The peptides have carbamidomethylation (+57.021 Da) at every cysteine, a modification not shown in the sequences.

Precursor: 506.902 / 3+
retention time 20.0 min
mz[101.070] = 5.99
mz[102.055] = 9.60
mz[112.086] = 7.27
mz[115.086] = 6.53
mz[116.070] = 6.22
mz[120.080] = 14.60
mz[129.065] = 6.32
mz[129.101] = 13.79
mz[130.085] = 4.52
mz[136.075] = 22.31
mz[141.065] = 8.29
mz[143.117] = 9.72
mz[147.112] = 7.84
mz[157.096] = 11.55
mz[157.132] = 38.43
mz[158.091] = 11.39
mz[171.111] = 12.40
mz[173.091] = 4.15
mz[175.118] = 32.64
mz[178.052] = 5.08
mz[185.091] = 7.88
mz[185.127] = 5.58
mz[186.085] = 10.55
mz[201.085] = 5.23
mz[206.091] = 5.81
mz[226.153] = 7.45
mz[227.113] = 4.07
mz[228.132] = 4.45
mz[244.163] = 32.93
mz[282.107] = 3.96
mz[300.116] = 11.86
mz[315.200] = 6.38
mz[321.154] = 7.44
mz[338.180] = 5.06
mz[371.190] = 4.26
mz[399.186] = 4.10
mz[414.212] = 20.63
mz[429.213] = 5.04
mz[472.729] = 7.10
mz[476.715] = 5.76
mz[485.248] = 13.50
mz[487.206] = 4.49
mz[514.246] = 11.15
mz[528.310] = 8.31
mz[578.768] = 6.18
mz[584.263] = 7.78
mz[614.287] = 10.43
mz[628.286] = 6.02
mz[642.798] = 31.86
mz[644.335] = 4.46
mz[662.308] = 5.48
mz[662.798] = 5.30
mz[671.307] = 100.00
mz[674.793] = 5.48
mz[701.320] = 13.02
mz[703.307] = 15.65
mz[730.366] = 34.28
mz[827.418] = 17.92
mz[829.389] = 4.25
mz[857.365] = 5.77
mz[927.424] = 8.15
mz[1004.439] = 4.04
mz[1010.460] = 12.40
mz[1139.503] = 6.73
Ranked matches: {"LGGAEM[Oxidation]SRSEFYR": "firm"}
Modifications: oxidation on M6; Molecular formula: C64H99N19O22S; Matched intensity: 48%; Bonds covered: 10 of 12; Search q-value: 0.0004; From protein: Small ribosomal subunit protein uS3 (rpsC, Q9L0D4); Protein's organism: Streptomyces coelicolor; Observed mass: 1517.684 Da; Order taken from the database: A4-M6
Annotation:
* 175.12 = y1
* 338.18 = y2
* 485.25 = y3
* 614.29 = y4
* 701.32 = y5
* 429.21 = y6²⁺
* 472.73 = y7²⁺
* 674.79 = y11²⁺
* 703.31 = y12²⁺
* 171.11 = b2
* 228.13 = b3
* 158.09 = y1-NH3
* 321.15 = y2-NH3
* 927.42 = y7-NH3
* 642.80 = y11-CH4SO²⁺
* 671.31 = y12-CH4SO²⁺
* 143.12 = a2
* 186.09 = internal-GGA
* 102.06 = E immonium
* 112.09 = R-NH3 immonium
* 120.08 = F immonium
* 136.08 = Y immonium
Another precursor seems to contribute: ALPSDVNAPK (2+), giving y1 147.11, b2 185.13, y2 244.16, y3 315.20, y5 528.31, y7 730.37, y8 827.42

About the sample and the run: The sample was taken from Streptomyces coelicolor A3(2). Sample conditions: strain: A3(2); material: 70S ribosome fraction; genotype: wblC deletion mutant; treatment: tetracycline; dose: 0.25 µg/ml; time: 2 h. Proteins were digested with trypsin. MS instrument: Q Exactive | fragmentation: HCD.